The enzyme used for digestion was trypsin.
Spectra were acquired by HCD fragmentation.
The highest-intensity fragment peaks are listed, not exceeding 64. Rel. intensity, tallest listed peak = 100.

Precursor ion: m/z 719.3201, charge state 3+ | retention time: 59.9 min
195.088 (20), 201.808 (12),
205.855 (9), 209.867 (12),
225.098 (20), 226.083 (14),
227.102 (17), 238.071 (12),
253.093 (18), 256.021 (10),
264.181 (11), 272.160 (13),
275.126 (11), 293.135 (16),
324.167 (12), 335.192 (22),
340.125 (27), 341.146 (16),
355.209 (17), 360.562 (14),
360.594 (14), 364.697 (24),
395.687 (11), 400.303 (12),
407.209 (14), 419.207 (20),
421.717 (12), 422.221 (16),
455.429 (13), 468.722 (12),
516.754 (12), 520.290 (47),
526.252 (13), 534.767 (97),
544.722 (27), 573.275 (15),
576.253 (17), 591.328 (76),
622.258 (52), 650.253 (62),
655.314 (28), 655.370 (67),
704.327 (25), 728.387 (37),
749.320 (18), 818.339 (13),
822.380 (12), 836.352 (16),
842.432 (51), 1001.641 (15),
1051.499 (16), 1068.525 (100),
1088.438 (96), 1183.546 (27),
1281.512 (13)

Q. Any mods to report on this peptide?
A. Yes, modified as follows: cyclisation to pyroglutamate on the N-terminus.

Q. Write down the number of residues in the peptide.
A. Its length is 19 residues.

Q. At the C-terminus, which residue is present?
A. Residue: arginine (R).

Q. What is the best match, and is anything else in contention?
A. [-17.0265]-QNETGHVSHDPENHALMTR
Match confidence: 90%
Other contenders: n/a

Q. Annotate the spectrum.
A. y3 at 407.209 | y4 at 520.290 | y5 at 591.328 | y6 at 728.387 | y6++ at 364.697 | y7 at 842.432 | y7++ at 421.717 | y9 at 1068.525 | y9++ at 534.767 | y10 at 1183.546 | y12++ at 704.327 | y14++ at 822.380 | b2 at 226.083 | b6 at 650.253 | b7 at 749.320 | b8 at 836.352 | b10 at 1088.438 | b10++ at 544.722 | y9-NH3 at 1051.499 | y9-NH3++ at 526.252 | b8-H2O at 818.339 | a6 at 622.258 | int GH at 195.088 | int SH at 225.098 | int PE at 227.102 | int HD at 253.093 | int HVS at 324.167 | int SHD at 340.125 | int PEN at 341.146

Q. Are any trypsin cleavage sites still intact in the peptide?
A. No, none.